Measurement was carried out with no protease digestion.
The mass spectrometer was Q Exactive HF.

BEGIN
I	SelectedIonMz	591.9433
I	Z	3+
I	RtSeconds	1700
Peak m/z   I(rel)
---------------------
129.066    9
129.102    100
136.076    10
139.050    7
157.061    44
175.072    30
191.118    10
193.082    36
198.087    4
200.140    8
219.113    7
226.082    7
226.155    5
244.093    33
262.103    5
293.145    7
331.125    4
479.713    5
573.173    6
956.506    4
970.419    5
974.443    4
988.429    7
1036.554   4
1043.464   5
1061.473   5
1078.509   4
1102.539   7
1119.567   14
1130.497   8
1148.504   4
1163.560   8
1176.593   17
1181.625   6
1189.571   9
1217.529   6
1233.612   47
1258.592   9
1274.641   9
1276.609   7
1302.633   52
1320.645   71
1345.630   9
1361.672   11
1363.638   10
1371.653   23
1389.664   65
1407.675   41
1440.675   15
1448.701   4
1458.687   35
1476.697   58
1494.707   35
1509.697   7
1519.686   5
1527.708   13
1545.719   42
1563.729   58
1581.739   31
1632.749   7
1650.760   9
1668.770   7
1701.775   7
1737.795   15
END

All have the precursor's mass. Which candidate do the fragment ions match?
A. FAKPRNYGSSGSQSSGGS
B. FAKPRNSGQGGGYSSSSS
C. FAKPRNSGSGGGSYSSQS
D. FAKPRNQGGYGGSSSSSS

Select D (FAKPRNQGGYGGSSSSSS). Matching b and y ions: 2 for A, 7 for B, 2 for C and 11 for D.

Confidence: 99%
Peaks accounted for:
1320.645  b13
1389.664  b14-H2O
1563.729  b16-H2O
1476.697  b15-H2O
1302.633  b13-H2O
1233.612  b12
1407.675  b14
193.082  y2
1494.707  b15
1581.739  b16
175.072  y2-H2O
1176.593  b11
1119.567  b10
191.118  a2
136.076  imm. Y
1650.760  b17-H2O
200.140  AK internal
1102.539  b10-NH3
219.113  b2
1668.770  b17
226.155  KP internal
262.103  y3-H2O
956.506  b9